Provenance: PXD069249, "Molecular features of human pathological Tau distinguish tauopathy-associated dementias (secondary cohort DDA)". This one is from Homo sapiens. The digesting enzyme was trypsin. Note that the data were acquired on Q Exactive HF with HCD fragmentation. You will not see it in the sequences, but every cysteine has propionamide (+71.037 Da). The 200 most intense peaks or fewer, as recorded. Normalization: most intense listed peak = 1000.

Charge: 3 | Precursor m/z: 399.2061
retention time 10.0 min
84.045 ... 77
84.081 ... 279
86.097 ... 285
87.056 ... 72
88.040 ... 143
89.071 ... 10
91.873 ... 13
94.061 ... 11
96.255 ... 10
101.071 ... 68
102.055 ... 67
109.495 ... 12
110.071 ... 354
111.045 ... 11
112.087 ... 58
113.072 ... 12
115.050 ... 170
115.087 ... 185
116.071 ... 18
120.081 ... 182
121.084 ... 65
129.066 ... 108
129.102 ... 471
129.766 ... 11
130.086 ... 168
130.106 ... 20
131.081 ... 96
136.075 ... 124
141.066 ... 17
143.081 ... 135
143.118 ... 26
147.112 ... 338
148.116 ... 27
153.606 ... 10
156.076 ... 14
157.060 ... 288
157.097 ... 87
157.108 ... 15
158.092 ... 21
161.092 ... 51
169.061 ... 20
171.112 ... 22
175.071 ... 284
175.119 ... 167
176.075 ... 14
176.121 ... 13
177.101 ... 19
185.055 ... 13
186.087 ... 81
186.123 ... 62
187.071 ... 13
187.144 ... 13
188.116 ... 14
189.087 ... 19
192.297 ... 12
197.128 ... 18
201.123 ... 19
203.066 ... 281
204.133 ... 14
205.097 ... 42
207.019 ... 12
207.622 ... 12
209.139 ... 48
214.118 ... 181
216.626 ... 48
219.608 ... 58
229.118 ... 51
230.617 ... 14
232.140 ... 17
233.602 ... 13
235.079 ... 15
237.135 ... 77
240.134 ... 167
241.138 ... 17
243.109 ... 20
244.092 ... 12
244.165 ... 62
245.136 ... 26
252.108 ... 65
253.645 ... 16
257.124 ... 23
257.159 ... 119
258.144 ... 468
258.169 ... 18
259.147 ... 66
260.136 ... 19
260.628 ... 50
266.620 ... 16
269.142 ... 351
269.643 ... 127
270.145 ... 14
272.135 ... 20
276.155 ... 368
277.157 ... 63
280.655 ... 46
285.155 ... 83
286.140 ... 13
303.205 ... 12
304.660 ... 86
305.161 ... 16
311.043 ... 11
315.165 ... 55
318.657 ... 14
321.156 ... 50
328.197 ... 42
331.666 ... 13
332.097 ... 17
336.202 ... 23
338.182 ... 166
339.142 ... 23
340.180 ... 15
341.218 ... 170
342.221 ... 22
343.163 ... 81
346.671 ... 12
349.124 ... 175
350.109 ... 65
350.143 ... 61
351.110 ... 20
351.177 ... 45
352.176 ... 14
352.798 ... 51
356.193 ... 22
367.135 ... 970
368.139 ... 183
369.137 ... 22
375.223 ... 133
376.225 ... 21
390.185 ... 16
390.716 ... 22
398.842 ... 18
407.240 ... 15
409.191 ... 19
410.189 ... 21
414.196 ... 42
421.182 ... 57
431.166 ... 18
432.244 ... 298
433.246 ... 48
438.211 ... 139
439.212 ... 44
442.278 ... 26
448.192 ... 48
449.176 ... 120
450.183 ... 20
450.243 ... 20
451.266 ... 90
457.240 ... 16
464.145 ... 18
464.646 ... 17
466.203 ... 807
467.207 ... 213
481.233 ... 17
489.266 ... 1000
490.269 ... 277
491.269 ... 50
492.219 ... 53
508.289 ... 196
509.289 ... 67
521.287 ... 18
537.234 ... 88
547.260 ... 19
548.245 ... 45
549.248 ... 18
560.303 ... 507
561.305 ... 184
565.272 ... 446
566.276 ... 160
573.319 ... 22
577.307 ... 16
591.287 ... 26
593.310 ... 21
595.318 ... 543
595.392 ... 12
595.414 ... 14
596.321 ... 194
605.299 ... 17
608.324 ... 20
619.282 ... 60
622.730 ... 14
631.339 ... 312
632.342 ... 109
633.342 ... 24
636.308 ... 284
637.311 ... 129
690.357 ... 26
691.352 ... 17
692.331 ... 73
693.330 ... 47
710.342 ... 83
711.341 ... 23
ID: DNHVVAAGGVEK (confidence 99%)
Monoisotopic mass: 1194.5993 Da
Matched intensity: 66%
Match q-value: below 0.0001
Organism: Homo sapiens
Precursor neutral mass: 1194.596 Da
Identified fragments: 84.05 (immonium E-H2O), 84.08 (immonium K-NH3), 87.06 (immonium N), 88.04 (a1), 101.07 (int. AG-CO), 102.06 (immonium E), 110.07 (immonium H), 115.05 (int. GG), 115.09 (int. AA-CO), 129.07 (int. AG), 129.10 (y1-H2O), 130.09 (y1-NH3), 130.11 (y1-H2O isotope), 143.08 (int. AA), 143.12 (int. VA-CO), 147.11 (y1), 148.12 (y1 isotope), 157.10 (int. GV), 171.11 (int. VA), 186.09 (int. AGG), 188.12 (y3^2+), 201.12 (int. VE-CO), 207.62 (y4-H2O^2+), 209.14 (int. HV-CO), 214.12 (int. GGV), 216.63 (y4^2+), 229.12 (int. VE), 233.60 (b4^2+), 237.14 (int. HV), 245.14 (y5^2+), 252.11 (int. NH), 257.12 (int. AAGG), 258.14 (y2-H2O), 259.15 (y2-H2O isotope), 276.16 (y2), 277.16 (y2 isotope), 280.66 (y6^2+), 285.16 (int. AGGV), 286.14 (int. GVE), 318.66 (b6^2+), 336.20 (int. HVV), 339.14 (a3), 341.22 (int. VVAA), 342.22 (int. VVAA isotope), 343.16 (int. GGVE), 349.12 (b3-H2O), 350.11 (b3-NH3), 351.11 (b3-NH3 isotope), 351.18 (int. NHV), 352.18 (int. NHV isotope), 367.14 (b3), 368.14 (b3 isotope), 375.22 (y3), 376.23 (y3 isotope), 407.24 (int. HVVA), 432.24 (y4), 433.25 (y4 isotope), 438.21 (a4), 439.21 (a4 isotope), 448.19 (b4-H2O), 449.18 (b4-NH3), 450.18 (b4-NH3 isotope), 450.24 (int. NHVV), 466.20 (b4), 467.21 (b4 isotope), 489.27 (y5), 490.27 (y5 isotope), 491.27 (y5 2nd isotope), 547.26 (b5-H2O), 548.25 (b5-NH3), 549.25 (b5-NH3 isotope), 560.30 (y6), 561.31 (y6 isotope), 565.27 (b5), 566.28 (b5 isotope), 619.28 (b6-NH3), 631.34 (y7), 632.34 (y7 isotope), 633.34 (y7 2nd isotope), 636.31 (b6), 637.31 (b6 isotope)